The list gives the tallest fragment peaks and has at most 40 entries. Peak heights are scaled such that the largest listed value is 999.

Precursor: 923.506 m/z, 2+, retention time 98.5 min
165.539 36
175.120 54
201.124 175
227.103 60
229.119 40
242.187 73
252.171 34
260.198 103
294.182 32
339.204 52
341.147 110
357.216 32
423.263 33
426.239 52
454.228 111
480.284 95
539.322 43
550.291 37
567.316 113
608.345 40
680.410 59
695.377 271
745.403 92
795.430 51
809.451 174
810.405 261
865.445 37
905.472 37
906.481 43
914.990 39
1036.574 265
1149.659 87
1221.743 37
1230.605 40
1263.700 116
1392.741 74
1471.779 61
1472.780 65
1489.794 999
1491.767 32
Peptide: DLKPENLLIDSQGYLK
Assignment confidence: 99%
Also possible: n/a
Modifications: none
Chemical formula: C83H136N20O27
Theoretical neutral mass: 1844.9884 Da
Matched intensity: 83%
From protein: cAMP-dependent protein kinase (100101210, A5JNM1)
Position in protein: 169-184
Protein's organism: Bombyx mori
Neutral mass: 1844.997 Da
Order not shown by the fragments: D1-L2, L15-K16
Explained peaks: 201.124 a2; 227.103 int PE; 229.119 b2; 242.187 y2-H2O; 260.198 y2; 339.204 b3-H2O; 341.147 int PEN; 357.216 b3; 423.263 y3; 480.284 y4; 567.316 b10-H2O++; 608.345 y5; 695.377 y6; 745.403 y13++; 809.451 y14++; 810.405 y7; 905.472 y8-H2O; 914.990 parent-NH3++; 1036.574 y9; 1149.659 y10; 1263.700 y11; 1392.741 y12; 1471.779 y13-H2O; 1472.780 y13-NH3; 1489.794 y13

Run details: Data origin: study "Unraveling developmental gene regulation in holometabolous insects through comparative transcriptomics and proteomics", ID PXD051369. Sample source (organism): Bombyx mori. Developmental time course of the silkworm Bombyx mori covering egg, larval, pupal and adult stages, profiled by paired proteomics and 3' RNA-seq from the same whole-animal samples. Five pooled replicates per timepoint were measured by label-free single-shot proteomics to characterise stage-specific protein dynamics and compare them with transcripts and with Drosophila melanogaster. The sample: material: whole animal; time: pupa, day 3 post-pupation; stage: pupa. For digestion, trypsin was used. MS/MS on Orbitrap Exploris 480, fragmentation by HCD.